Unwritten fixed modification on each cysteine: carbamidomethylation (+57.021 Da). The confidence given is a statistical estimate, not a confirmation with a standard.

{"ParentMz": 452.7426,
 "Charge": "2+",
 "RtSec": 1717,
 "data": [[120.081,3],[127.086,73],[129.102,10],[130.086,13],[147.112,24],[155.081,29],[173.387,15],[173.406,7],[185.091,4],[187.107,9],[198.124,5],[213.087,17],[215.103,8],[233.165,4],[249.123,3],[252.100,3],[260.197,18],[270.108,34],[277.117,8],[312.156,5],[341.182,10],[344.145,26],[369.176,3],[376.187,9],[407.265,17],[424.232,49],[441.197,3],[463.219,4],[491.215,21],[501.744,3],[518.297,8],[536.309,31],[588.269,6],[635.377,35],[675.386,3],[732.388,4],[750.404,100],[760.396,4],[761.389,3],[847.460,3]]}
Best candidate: GPDVEFIK (99%)
Calculated mass: 903.4702 Da
Protein's organism: Ferrimicrobium acidiphilum
Peak labels: 120.08 immonium F | 127.09 a2 | 129.10 y1-H2O | 130.09 y1-NH3 | 147.11 y1 | 155.08 b2 | 185.09 internal PD-CO | 187.11 internal DV-CO | 213.09 internal PD | 215.10 internal DV | 249.12 internal EF-CO | 252.10 b3-H2O | 260.20 y2 | 270.11 b3 | 277.12 internal EF | 312.16 internal PDV | 341.18 a4 | 344.15 internal DVE | 369.18 b4 | 376.19 internal VEF | 407.27 y3 | 424.23 y7^2 | 441.20 internal PDVE | 491.22 internal DVEF | 518.30 y4-H2O | 536.31 y4 | 588.27 internal PDVEF | 635.38 y5 | 732.39 y6-H2O | 750.40 y6 | 847.46 y7

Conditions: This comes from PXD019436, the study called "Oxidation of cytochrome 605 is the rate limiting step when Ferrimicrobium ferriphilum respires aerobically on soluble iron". Organism(s): Ferrimicrobium acidiphilum DSM 19497. Sample conditions: run type: fraction series; strain: DSM 19497; material: cells; fraction: basic reverse phase fraction 05. Proteins were proteolysed with trypsin. Instrument = Orbitrap Fusion; fragmentation = HCD.